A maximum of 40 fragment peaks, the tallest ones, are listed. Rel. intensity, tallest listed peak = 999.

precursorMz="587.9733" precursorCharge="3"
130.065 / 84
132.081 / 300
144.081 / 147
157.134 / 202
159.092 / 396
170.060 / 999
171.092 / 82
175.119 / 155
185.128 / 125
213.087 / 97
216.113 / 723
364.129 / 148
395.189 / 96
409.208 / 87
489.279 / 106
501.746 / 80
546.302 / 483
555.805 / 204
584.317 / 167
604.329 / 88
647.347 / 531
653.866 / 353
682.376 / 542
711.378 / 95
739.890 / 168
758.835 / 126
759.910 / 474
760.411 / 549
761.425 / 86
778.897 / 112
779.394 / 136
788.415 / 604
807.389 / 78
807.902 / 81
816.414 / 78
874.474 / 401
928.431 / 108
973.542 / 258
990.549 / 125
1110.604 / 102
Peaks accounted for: y1 +R 175.119 | y5 489.279 | y6 +G 546.302 | y7 +T 647.347 | y9 +NI 874.474 | y10 +V 973.542 | y11 +H 1110.604 | y11 2+ 555.805 | y13 2+ +PV 653.866 | y14 2+ +D[Carbamidomethyl] 739.890 | y15 2+ +P 788.415 | b6 2+ 395.189 | b8 2+ +VN 501.746 | imm. W 159.092
Proposed sequence: WPD[Carbamidomethyl]PVHVNITGGGVTR
Posterior probability: 35%
Alternatives: WPDPVH[Carbamidomethyl]VNITGGGVTR, 20%; [Carbamidomethyl]-WPDPVHVNITGGGVTR, 10%; something else, 35%
The fragments leave the site open.
Observed mass: 1760.898 Da

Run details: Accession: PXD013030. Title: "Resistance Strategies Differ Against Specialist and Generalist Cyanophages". Proteolysis was carried out with trypsin. Instrument used: Q Exactive. Fragmentation used: HCD.